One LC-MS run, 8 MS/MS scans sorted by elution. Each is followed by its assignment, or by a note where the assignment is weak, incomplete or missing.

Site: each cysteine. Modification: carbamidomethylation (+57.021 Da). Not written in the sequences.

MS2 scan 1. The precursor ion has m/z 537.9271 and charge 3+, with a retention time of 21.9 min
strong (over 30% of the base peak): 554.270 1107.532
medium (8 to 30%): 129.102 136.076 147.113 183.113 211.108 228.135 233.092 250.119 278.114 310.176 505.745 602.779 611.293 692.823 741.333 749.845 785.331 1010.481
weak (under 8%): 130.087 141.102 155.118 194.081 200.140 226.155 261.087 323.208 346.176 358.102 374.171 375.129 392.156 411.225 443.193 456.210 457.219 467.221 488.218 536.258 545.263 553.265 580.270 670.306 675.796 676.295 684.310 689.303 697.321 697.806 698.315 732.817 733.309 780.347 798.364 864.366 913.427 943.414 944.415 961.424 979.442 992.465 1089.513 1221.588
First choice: LNYNPPKDDGSTYK (confidence 99%)
Fragment ions:
- y1-H2O, 129.102
- y1-NH3, 130.087
- imm(Y), 136.076
- y1, 147.113
- a2, 200.140
- b2-NH3, 211.108
- int. PK, 226.155
- b2, 228.135
- int. NY-CO, 250.119
- int. NY, 278.114
- y2, 310.176
- int. PPK, 323.208
- b3-NH3, 374.171
- int. NYN, 392.156
- y3, 411.225
- int. PKDD, 456.210
- y8²⁺, 457.219
- b4-NH3, 488.218
- y9²⁺, 505.745
- y10-H2O²⁺, 545.263
- int. PPKDD, 553.265
- y10²⁺, 554.270
- y11-NH3²⁺, 602.779
- y11²⁺, 611.293
- y6, 670.306
- y12-NH3²⁺, 684.310
- y12²⁺, 692.823
- y13-NH3²⁺, 741.333
- y13²⁺, 749.845
- y7, 785.331
- y8, 913.427
- y9-H2O, 992.465
- y9, 1010.481
- y10-H2O, 1089.513
- y10, 1107.532
- y11, 1221.588

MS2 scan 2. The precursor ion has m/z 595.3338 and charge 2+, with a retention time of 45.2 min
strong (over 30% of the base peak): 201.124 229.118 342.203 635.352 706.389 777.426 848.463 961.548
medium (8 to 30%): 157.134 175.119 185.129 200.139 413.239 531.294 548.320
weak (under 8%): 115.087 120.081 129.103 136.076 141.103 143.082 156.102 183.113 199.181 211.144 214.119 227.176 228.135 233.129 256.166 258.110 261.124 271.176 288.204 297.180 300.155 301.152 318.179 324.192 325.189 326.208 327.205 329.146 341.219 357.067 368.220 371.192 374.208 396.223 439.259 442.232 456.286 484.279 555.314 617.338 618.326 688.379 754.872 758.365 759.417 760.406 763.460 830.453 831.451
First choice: N[+0.9840]ILAAASPYIR (confidence 99%)
Fragment ions:
- int. AA-CO, 115.087
- imm(Y), 136.076
- int. AA, 143.082
- int. LA-CO, 157.134
- y1, 175.119
- int. LA, 185.129
- int. IL-CO, 199.181
- a2, 201.124
- int. AAA, 214.119
- int. IL, 227.176
- b2, 229.118
- int. PY-CO, 233.129
- int. LAA, 256.166
- int. PY, 261.124
- y2-NH3, 271.176
- y2, 288.204
- int. AAAS, 301.152
- y5²⁺, 318.179
- b3-H2O, 324.192
- int. LAAA, 327.205
- b3, 342.203
- int. PYI, 374.208
- b4, 413.239
- b5, 484.279
- y4-NH3, 531.294
- y4, 548.320
- b6, 555.314
- y5-H2O, 617.338
- y5-NH3, 618.326
- y5, 635.352
- y6-H2O, 688.379
- y6, 706.389
- y7-H2O, 759.417
- y7-NH3, 760.406
- y7, 777.426
- y8-H2O, 830.453
- y8, 848.463
- y9, 961.548

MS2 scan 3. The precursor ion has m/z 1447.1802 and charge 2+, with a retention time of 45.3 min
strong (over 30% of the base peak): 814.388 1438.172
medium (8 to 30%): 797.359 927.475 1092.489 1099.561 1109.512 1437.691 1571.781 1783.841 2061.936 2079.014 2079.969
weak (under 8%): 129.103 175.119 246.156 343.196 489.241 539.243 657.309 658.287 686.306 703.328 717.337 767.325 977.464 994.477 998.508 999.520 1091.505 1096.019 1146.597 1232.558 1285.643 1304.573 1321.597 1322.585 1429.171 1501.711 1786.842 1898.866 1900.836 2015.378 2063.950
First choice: QTLSSGEKYDPDANTWTALPPMNEAR with an M+1 precursor (confidence 90%)
Fragment ions:
- y1, 175.119
- y2, 246.156
- b3, 343.196
- y4, 489.241
- b7-NH3, 686.306
- b7, 703.328
- y6, 717.337
- y7-NH3, 797.359
- y7, 814.388
- y8, 927.475
- b9-NH3, 977.464
- b9, 994.477
- y9, 998.508
- y9 M+1, 999.520
- b10-H2O, 1091.505
- b10-NH3, 1092.489
- y10, 1099.561
- b10, 1109.512
- y11, 1285.643
- b12-NH3, 1304.573
- b12, 1321.597
- parent-H2O²⁺, 1437.691
- parent-NH3²⁺, 1438.172
- y14, 1571.781
- y16, 1783.841
- y17, 1898.866
- y18, 2061.936

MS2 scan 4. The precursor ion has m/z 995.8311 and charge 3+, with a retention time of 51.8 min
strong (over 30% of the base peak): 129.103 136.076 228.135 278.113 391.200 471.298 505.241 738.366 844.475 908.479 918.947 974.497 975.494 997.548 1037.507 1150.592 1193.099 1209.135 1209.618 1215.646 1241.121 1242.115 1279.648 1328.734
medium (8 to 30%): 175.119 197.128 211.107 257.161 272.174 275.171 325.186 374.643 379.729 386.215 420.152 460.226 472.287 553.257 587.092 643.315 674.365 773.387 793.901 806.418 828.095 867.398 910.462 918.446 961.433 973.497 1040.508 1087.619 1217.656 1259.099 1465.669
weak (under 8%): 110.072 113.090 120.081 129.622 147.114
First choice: LNYNPPKDDGSTYKIELEGISVM[+15.9949]VMR (confidence 55%); alternatively LNYNPPKDDGSTYKIELEGISVMVM[+15.9949]R (confidence 35%)
The peaks do not settle the modification site.
Fragment ions for the first candidate:
- imm(Y), 136.076
- y1, 175.119
- b2-NH3, 211.107
- b2, 228.135
- b3, 391.200
- b4, 505.241
- y6-CH4SO, 674.365
- y6, 738.366
- y8-CH4SO, 844.475
- y8, 908.479
- b16²⁺, 918.446
- b16²⁺ M+1, 918.947
- parent-CH4SO³⁺, 974.497
- y9, 1037.507
- y10, 1150.592
- y11-CH4SO, 1215.646
- y22²⁺, 1241.121
- y11, 1279.648
- y12-CH4SO, 1328.734
- b13, 1465.669

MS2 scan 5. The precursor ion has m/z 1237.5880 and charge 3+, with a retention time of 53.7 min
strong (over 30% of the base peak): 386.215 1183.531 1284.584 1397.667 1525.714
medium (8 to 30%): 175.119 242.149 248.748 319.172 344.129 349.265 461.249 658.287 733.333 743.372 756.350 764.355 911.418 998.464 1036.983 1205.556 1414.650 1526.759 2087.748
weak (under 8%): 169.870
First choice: STSTPNVHMVSTTAPMDSNLIQLTGQSFSTDAAGSR with an M+1 precursor (confidence 85%); alternatively anything else (confidence 15%)
Fragment ions:
- y1, 175.119
- int. IQ, 242.149
- y3, 319.172
- int. PMD, 344.129
- y5, 461.249
- int. PMDSNL, 658.287
- b15²⁺, 756.350
- y8, 764.355
- y9, 911.418
- y10, 998.464
- y12, 1183.531
- y13, 1284.584
- y14, 1397.667
- b14, 1414.650
- y15, 1525.714

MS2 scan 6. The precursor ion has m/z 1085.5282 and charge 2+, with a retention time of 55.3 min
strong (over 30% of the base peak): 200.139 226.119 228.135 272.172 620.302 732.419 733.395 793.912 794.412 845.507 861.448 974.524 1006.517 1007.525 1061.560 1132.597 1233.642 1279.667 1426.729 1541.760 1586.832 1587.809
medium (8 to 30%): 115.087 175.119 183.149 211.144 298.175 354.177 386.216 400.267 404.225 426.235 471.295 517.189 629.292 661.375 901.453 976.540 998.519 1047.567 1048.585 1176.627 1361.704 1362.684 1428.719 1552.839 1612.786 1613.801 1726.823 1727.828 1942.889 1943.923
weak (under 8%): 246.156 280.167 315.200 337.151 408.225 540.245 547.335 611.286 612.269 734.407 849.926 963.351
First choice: NISENADFFASLQLSESAAR (confidence 99%)
Fragment ions:
- y1, 175.119
- a2, 200.139
- b2, 228.135
- y2, 246.156
- y4-H2O, 386.216
- y4, 404.225
- b5-H2O, 540.245
- b6-H2O, 611.286
- b6-NH3, 612.269
- y6, 620.302
- b6, 629.292
- y7, 733.395
- y8, 861.448
- y9, 974.524
- y10, 1061.560
- y11, 1132.597
- y12, 1279.667
- y13, 1426.729
- y14, 1541.760
- y15, 1612.786
- y15 M+1, 1613.801
- y16, 1726.823
- y16 M+1, 1727.828
- y18, 1942.889

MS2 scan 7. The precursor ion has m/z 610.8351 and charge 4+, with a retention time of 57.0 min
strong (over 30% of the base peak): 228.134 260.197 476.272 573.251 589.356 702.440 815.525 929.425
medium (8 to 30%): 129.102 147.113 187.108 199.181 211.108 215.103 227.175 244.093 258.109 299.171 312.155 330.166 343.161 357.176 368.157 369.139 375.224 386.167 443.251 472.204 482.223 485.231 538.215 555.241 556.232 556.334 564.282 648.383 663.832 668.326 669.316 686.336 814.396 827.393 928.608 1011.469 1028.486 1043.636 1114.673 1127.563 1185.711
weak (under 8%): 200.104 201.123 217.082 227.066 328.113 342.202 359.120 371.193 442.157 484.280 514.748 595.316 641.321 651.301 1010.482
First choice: LNEDTIQDVVQAADLLLLTDLK (confidence 99%)
Fragment ions:
- y1-H2O, 129.102
- y1, 147.113
- int. DV-CO, 187.108
- int. LL-CO, 199.181
- int. QA, 200.104
- b2-NH3, 211.108
- int. DV, 215.103
- int. DT, 217.082
- int. LL, 227.175
- b2, 228.134
- int. NE, 244.093
- int. AAD, 258.109
- y2, 260.197
- int. VQA, 299.171
- int. DTI-H2O, 312.155
- int. DTI, 330.166
- int. DLL, 342.202
- int. QDV, 343.161
- b3, 357.176
- int. NED, 359.120
- int. AADL, 371.193
- y3, 375.224
- int. QAAD, 386.167
- int. LLTD, 443.251
- b4, 472.204
- y4, 476.272
- b5-H2O, 555.241
- b5, 573.251
- y5, 589.356
- y12-H2O²⁺, 648.383
- b6-H2O, 668.326
- b6-NH3, 669.316
- b6, 686.336
- y6, 702.440
- b7, 814.396
- y7, 815.525
- y8, 928.608
- b8, 929.425
- b9-H2O, 1010.482
- b9-NH3, 1011.469
- b9, 1028.486
- y9, 1043.636
- y10, 1114.673
- b10, 1127.563
- y11, 1185.711

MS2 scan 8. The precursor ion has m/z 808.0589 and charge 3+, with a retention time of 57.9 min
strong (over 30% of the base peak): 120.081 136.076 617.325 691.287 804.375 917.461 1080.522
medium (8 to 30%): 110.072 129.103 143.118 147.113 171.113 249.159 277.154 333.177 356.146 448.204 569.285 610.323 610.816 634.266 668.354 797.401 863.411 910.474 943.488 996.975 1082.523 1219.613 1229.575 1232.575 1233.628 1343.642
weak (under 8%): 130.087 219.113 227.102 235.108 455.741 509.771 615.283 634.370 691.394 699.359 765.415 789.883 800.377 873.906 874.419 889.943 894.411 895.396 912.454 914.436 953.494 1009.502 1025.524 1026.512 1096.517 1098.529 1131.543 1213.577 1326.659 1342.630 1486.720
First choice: HNFGIVEIDGM[+15.9949]LYILGGEDGEK (confidence 99%)
Fragment ions:
- imm(H), 110.072
- imm(F), 120.081
- y1-H2O, 129.103
- y1-NH3, 130.087
- imm(Y), 136.076
- int. GI-CO, 143.118
- y1, 147.113
- int. GI, 171.113
- int. LY-CO, 249.159
- int. LY, 277.154
- y3, 333.177
- y4, 448.204
- b8²⁺, 455.741
- b5, 569.285
- b11²⁺, 615.283
- y6, 634.266
- b6, 668.354
- y7, 691.287
- b7, 797.401
- y8, 804.375
- b8, 910.474
- y9, 917.461
- b9, 1025.524
- y10, 1080.522
- b10, 1082.523
- b11, 1229.575
- b12, 1342.630

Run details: In terms of species, the sample is from Homo sapiens. Digestion of the proteins employed trypsin. Fragmentation | HCD.